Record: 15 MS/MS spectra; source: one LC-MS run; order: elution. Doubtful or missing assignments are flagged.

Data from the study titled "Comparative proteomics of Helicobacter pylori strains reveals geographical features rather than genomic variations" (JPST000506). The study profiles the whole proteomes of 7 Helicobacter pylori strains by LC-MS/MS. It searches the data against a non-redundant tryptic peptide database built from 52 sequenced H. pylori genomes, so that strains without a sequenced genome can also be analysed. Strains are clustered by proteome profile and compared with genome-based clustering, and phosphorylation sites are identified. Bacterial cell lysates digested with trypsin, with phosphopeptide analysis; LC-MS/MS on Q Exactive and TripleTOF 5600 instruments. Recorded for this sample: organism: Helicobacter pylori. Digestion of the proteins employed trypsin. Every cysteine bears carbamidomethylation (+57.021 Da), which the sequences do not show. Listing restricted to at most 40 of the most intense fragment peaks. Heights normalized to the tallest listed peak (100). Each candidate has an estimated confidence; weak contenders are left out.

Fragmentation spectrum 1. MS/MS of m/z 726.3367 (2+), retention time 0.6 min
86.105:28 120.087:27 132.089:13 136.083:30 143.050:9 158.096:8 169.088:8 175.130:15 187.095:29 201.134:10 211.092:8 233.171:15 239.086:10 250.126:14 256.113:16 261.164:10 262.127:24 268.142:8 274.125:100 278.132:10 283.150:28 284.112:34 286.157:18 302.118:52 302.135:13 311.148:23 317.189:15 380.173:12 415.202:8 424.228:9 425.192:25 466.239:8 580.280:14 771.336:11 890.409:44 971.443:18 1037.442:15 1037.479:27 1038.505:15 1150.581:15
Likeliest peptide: DWLFYFNYQR [99%]
Matched intensity: 16%; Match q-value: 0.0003; Observed mass: 1450.659 Da
Assigned peaks:
- 890.409: y6
- 1037.479: y7
- 1150.581: y8
- 580.280: y4
- 424.228: internal-LFY
- 415.202: b3
- 466.239: y3

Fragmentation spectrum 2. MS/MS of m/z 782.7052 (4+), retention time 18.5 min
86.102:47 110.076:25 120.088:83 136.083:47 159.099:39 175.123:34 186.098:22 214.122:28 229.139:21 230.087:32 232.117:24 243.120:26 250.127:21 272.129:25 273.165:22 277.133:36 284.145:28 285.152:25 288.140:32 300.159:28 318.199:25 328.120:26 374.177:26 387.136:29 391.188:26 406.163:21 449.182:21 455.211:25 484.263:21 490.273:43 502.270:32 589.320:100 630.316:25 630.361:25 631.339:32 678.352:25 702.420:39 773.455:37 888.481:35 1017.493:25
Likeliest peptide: not identified
Observed mass: 3126.792 Da

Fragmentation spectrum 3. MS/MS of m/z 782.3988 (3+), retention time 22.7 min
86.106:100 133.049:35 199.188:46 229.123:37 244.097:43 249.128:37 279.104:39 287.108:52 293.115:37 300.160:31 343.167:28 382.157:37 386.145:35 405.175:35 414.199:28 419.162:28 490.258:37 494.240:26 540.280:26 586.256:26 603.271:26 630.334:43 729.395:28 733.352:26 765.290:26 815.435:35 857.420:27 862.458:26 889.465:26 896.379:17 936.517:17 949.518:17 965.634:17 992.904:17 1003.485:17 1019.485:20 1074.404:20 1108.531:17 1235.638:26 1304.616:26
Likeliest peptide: no confident match
Observed mass: 2344.175 Da

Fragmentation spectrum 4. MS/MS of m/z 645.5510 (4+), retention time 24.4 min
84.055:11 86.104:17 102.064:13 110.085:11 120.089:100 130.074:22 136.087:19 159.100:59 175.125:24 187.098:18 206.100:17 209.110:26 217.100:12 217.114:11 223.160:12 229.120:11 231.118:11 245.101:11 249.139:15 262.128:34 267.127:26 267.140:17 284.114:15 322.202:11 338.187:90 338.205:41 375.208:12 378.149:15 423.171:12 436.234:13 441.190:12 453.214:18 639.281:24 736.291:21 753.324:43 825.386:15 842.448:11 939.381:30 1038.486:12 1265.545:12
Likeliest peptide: no peptide assigned
Observed mass: 2578.175 Da

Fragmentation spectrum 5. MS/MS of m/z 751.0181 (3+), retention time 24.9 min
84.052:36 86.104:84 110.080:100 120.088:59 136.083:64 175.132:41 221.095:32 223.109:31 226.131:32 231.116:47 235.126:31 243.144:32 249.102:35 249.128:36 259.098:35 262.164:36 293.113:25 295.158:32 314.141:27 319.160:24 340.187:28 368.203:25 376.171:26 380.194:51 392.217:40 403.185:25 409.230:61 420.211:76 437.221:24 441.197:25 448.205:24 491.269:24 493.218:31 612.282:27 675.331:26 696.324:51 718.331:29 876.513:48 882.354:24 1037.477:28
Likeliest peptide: unassigned
Observed mass: 2250.032 Da

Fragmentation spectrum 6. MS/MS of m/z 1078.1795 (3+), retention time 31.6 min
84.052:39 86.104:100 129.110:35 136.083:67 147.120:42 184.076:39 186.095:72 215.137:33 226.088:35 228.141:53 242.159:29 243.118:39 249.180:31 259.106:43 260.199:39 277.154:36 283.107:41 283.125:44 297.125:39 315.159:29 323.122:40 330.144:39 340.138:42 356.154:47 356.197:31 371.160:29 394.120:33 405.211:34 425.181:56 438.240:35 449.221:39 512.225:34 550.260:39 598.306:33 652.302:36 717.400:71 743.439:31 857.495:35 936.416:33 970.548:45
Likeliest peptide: no reliable match
Observed mass: 3231.517 Da

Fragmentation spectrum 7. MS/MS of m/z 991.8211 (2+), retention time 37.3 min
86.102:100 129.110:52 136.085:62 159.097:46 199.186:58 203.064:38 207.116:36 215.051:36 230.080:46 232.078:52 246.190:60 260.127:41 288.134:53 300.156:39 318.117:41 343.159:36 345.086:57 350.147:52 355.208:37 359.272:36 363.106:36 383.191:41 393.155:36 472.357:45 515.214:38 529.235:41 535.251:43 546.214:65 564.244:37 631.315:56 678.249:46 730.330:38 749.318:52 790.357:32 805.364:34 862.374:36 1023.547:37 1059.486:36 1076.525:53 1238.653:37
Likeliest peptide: no confident match
Observed mass: 1981.628 Da

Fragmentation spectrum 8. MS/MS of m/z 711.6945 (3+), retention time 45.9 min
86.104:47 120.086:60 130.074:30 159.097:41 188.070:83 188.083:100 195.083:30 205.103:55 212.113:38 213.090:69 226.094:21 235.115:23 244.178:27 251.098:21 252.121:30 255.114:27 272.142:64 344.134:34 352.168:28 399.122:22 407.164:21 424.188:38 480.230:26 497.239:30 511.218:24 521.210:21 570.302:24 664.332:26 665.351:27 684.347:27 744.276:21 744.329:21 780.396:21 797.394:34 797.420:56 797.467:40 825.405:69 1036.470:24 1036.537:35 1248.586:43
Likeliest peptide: not identified
Observed mass: 2132.062 Da

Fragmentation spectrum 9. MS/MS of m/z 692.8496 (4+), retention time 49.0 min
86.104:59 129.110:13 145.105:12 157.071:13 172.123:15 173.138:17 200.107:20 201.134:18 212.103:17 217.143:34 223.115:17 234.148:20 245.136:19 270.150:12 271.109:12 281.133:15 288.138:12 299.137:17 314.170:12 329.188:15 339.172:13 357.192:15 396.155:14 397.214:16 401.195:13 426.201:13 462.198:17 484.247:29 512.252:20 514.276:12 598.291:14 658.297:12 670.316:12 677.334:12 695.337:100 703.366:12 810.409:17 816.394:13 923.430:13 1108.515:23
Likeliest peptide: MLSSLSSQIAQISNSLNALDPNSYSK [90%]
Matched intensity: 52%; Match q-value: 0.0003; Observed mass: 2767.369 Da
Assigned peaks:
- 695.337: y6
- 217.143: a2
- 484.247: y4
- 200.107: internal-AQ
- 234.148: y2
- 245.136: b2
- 462.198: internal-PNSY
- 212.103: internal-PN
- 299.137: internal-PNS
- 397.214: y3
- 281.133: internal-PNS-H2O
- 329.188: internal-SQI
- 598.291: y5
- 339.172: y6-H2O²⁺
- 816.394: b8-H2O
- 401.195: b4-H2O
- 514.276: b5-H2O
- 677.334: y6-H2O

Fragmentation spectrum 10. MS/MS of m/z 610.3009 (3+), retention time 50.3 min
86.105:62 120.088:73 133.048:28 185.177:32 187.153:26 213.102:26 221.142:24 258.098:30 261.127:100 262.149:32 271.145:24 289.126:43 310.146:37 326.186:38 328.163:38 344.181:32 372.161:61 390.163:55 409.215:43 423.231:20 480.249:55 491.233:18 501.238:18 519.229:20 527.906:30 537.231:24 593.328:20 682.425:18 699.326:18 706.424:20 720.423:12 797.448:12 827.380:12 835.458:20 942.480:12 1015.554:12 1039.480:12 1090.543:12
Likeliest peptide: unidentified
Observed mass: 1827.881 Da

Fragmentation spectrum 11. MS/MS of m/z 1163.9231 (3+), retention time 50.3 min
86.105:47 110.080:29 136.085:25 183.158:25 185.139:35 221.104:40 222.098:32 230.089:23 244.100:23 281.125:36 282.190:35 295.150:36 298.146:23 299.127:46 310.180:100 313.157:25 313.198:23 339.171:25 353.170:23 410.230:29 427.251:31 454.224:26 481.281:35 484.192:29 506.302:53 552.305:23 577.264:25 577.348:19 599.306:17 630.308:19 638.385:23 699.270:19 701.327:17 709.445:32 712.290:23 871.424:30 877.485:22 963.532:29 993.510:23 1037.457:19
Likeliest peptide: VLPGSAIAVDGEIVEGEGELDESM[Oxidation]LSGEALPVYK [60%]
Observed mass: 3488.747 Da
Assigned peaks:
- 310.180: y2
- 506.302: y4
- 709.445: b8
- 410.230: y7²⁺
- 963.532: y9
- 313.157: internal-PGSA
- 244.100: internal-GEG
- 638.385: b7

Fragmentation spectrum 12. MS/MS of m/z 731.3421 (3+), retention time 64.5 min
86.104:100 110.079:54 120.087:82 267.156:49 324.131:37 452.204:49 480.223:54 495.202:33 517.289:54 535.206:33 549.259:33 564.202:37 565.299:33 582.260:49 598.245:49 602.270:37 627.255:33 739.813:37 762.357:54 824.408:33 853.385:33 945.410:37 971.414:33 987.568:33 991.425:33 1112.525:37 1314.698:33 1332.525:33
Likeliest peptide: unidentified
Observed mass: 2191.004 Da

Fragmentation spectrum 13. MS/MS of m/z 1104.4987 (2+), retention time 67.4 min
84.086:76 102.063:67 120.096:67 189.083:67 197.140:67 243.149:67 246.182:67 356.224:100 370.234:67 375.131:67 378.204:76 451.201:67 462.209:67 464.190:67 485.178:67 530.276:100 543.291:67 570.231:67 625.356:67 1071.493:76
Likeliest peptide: unidentified
Observed mass: 2206.983 Da

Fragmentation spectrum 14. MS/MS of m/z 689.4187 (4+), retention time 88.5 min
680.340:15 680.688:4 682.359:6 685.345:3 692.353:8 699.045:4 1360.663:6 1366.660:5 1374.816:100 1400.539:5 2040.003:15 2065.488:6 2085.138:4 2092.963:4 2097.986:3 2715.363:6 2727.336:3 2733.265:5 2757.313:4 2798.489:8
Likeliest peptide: no confident match
Observed mass: 2753.646 Da

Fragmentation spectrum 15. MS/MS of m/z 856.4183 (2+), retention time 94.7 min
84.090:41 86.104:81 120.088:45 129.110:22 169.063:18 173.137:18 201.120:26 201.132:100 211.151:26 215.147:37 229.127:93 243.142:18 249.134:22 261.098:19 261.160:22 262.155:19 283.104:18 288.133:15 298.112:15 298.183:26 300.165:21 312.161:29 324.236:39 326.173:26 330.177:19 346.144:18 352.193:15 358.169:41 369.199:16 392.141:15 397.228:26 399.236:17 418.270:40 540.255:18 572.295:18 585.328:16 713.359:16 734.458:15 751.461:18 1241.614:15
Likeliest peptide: DLELTVESFMESIAK [85%]
Matched intensity: 23%; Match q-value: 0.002; Observed mass: 1710.822 Da
Assigned peaks:
- 229.127: b2
- 358.169: b3
- 418.270: y4
- 201.120: a2
- 330.177: a3
- 572.295: b5
- 1241.614: y11